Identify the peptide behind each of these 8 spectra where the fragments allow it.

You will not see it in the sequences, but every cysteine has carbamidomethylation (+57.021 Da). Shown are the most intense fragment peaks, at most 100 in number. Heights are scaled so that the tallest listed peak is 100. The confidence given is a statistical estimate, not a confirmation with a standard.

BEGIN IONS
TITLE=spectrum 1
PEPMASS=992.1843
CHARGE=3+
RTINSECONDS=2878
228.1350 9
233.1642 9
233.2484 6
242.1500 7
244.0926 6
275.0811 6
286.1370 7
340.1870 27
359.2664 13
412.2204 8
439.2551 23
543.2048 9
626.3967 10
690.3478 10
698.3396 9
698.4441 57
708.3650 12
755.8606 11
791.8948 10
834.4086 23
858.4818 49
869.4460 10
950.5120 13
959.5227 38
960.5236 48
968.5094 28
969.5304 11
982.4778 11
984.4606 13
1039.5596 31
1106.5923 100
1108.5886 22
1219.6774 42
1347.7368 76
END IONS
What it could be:
  ENTLLHLFAGGCGGTVGAIFTCPLEVIK (prob. 90%)
Theoretical neutral mass: 2973.5092 Da
Error: +7.3 ppm
Intensity explained: 68%
Backbone bonds with an ion: 10 of 27
Peak assignments: int. VGA at 228.1350; int. GAI at 242.1500; b2 at 244.0926; int. GGC at 275.0811; int. PLE at 340.1870; y3 at 359.2664; int. PLEV at 439.2551; y6 at 698.4441; b6 at 708.3650; b15-H2O++ at 755.8606; y7 at 858.4818; b8-H2O at 950.5120; y8 at 959.5227; b9 at 1039.5596; y9 at 1106.5923; y10 at 1219.6774; y12 at 1347.7368

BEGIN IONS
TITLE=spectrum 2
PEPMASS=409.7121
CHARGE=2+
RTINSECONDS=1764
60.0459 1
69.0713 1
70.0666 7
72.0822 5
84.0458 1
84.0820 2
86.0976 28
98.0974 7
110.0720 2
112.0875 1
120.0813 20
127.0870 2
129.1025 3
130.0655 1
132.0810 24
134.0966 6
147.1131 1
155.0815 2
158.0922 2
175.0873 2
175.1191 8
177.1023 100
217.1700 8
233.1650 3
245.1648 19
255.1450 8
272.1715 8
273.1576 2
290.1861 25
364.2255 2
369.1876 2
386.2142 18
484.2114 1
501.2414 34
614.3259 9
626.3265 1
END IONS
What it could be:
  GFLDPNR (prob. 70%)
  GFLDNPR (prob. 10%)
Two adjacent residues could be the other way round.
Peak assignments (best match): imm P at 70.0666; imm L/I at 86.0976; imm R-NH3 at 112.0875; imm F at 120.0813; y1-NH3 at 158.0922; y1 at 175.1191; a2 at 177.1023; a3 at 290.1861; y3-NH3 at 369.1876; y3 at 386.2142; y4-NH3 at 484.2114; y4 at 501.2414; y5 at 614.3259

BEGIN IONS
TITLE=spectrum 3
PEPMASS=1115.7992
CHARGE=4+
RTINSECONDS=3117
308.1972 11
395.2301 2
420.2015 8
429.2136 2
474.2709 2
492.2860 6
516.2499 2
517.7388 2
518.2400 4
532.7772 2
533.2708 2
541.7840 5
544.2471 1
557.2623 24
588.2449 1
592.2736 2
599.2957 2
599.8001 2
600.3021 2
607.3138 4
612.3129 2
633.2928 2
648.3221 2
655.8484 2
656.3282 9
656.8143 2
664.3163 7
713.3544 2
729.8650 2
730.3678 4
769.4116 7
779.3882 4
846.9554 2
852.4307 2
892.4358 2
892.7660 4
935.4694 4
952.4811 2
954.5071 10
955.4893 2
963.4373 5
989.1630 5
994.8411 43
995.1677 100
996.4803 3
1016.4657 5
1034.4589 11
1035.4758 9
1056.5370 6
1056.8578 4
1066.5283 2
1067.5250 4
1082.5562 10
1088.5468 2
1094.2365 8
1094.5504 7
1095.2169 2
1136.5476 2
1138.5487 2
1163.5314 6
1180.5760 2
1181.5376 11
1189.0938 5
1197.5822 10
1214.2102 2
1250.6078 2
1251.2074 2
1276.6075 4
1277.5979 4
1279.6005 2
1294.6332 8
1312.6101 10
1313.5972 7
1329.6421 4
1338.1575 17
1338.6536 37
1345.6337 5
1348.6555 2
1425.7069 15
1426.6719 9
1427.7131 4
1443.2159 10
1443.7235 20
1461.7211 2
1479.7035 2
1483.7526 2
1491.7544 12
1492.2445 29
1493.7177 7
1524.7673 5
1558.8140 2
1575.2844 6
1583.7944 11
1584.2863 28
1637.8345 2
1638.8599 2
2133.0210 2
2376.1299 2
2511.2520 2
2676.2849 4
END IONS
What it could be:
  LWESMSTQAFLPSPPLPSDMLTYTELVLDDQGQLVHMNR (prob. 99%)
Theoretical neutral mass: 4459.1538 Da
Error: +3.1 ppm
Intensity explained: 76%
Backbone bonds with an ion: 22 of 38
Peak assignments: int. PPL at 308.1972; int. LPSP at 395.2301; y3 at 420.2015; b3 at 429.2136; int. PSPPL at 492.2860; b4 at 516.2499; y9-NH3++ at 533.2708; y9++ at 541.7840; int. PSDML at 544.2471; y4 at 557.2623; y10++ at 599.2957; y10++ isotope at 599.8001; y10++ 2nd isotope at 600.3021; int. PPLPSD at 607.3138; y5 at 656.3282; y11++ at 656.8143; y12++ at 713.3544; y6 at 769.4116; y23+++ at 892.4358; y23+++ isotope at 892.7660; y8 at 954.5071; b8 at 963.4373; y26+++ at 994.8411; y26+++ isotope at 995.1677; b9-H2O at 1016.4657; b9 at 1034.4589; y18++ at 1066.5283; y9 at 1082.5562; b10-H2O at 1163.5314; y10-NH3 at 1180.5760; b10 at 1181.5376; y10 at 1197.5822; b11-H2O at 1276.6075; b11-NH3 at 1277.5979; b11 at 1294.6332; y11 at 1312.6101; y23-NH3++ at 1329.6421; y23++ at 1338.1575; y23++ isotope at 1338.6536; y12 at 1425.7069; y25++ at 1443.2159; y25++ isotope at 1443.7235; y26++ at 1491.7544; y26++ isotope at 1492.2445; y13 at 1524.7673; y28-NH3++ at 1575.2844; y28++ at 1583.7944; y28++ isotope at 1584.2863; y14 at 1637.8345; y20 at 2376.1299; b24-H2O at 2676.2849

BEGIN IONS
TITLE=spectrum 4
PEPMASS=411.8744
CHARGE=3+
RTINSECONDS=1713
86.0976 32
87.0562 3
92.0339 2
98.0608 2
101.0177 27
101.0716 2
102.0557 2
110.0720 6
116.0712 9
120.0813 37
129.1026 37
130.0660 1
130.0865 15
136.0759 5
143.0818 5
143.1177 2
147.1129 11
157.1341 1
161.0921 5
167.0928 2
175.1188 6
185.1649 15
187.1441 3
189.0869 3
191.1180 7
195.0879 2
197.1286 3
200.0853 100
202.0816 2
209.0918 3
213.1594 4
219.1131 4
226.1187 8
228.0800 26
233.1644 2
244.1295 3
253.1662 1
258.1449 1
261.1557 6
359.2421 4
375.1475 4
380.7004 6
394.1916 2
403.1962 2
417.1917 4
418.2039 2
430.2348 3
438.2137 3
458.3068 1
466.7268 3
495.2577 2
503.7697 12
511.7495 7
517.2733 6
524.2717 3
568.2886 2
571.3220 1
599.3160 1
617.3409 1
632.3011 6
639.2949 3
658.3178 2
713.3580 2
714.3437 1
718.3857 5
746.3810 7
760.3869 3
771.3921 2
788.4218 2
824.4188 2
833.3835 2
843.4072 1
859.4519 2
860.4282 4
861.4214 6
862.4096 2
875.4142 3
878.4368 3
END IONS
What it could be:
  KTEAEERDQK (prob. 35%)
Peak assignments: imm Q at 101.0716; imm E at 102.0557; y1-H2O at 129.1026; y1-NH3 at 130.0865; y1 at 147.1129; y2-NH3 at 258.1449; b4 at 430.2348; y7++ at 438.2137; y5-NH3 at 658.3178; y7 at 875.4142

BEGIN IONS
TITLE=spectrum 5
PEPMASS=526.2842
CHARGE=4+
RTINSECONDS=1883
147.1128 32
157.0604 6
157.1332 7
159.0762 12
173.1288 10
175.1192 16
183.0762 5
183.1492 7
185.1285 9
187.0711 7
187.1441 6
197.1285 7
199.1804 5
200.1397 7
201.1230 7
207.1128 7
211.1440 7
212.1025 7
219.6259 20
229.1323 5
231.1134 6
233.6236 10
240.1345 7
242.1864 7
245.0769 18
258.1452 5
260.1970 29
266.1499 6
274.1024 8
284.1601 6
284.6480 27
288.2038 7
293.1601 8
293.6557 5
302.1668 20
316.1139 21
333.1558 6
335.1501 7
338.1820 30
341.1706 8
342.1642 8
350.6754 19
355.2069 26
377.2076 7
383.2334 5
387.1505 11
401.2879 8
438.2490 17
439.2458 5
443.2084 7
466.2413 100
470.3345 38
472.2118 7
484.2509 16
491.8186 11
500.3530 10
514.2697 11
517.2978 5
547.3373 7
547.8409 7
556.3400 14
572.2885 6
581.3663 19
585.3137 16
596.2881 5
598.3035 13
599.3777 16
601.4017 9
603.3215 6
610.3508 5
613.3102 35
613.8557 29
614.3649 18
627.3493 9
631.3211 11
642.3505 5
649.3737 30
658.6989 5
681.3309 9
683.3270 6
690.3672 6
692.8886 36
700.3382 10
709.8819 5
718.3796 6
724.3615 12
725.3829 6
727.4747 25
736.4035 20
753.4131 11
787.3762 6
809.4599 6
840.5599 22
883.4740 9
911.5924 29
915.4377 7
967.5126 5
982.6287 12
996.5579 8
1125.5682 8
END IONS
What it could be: no confident match

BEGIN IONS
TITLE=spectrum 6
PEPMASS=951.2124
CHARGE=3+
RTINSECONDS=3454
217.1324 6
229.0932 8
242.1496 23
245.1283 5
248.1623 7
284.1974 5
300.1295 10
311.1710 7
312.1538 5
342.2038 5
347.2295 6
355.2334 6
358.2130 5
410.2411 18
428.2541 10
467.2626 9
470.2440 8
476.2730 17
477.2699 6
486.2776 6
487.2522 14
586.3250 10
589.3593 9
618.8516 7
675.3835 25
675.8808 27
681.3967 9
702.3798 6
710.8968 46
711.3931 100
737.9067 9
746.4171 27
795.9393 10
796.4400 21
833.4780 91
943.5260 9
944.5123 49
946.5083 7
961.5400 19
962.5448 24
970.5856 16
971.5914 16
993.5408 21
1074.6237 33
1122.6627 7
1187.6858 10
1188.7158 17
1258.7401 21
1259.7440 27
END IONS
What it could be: no confident match

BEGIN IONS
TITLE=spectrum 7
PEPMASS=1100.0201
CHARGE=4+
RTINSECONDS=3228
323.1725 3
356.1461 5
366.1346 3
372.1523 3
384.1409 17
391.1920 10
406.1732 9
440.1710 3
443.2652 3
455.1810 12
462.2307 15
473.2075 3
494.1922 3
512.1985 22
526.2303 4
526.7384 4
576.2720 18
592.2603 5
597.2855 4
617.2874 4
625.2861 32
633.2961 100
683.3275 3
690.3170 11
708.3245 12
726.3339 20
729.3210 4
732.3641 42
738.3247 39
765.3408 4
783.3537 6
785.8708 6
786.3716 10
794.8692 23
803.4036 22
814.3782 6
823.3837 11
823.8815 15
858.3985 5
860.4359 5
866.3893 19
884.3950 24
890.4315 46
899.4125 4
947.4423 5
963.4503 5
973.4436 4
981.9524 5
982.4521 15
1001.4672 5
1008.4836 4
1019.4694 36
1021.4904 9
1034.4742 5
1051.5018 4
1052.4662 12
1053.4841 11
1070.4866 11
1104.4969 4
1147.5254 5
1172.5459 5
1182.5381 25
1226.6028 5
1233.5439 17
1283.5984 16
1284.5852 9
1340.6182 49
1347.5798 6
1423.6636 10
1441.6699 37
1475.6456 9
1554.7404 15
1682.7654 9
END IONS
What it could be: no peptide assigned

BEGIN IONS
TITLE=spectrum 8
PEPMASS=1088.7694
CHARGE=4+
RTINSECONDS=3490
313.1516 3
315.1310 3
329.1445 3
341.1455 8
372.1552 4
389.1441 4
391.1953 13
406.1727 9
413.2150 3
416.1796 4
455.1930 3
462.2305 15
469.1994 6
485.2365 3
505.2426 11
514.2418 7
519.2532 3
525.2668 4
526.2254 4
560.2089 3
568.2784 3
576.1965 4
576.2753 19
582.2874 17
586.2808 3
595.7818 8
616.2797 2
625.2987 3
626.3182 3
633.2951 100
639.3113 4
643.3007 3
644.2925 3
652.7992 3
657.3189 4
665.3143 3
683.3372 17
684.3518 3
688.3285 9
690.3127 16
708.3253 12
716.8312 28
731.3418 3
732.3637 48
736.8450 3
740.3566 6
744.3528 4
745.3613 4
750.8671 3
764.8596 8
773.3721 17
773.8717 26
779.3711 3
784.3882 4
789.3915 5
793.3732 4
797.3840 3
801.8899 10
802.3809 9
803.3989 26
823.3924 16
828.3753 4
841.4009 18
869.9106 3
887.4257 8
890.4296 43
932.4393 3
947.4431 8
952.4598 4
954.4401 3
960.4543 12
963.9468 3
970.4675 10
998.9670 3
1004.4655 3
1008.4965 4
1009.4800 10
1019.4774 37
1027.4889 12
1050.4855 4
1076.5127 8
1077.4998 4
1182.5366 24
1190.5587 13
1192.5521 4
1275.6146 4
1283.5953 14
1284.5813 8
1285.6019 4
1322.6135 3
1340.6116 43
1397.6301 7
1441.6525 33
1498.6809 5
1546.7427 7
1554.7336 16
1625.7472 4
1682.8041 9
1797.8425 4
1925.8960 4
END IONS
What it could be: no reliable match

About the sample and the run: Sampled organism(s): Homo sapiens. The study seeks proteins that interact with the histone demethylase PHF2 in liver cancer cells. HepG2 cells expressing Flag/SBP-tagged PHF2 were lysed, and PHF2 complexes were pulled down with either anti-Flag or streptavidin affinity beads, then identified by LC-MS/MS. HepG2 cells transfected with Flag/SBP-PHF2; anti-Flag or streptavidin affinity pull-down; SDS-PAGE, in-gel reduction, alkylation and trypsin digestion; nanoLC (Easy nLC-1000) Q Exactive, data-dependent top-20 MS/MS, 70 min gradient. Proteolysis was carried out with trypsin. Acquisition details: instrument Q Exactive, fragmentation HCD.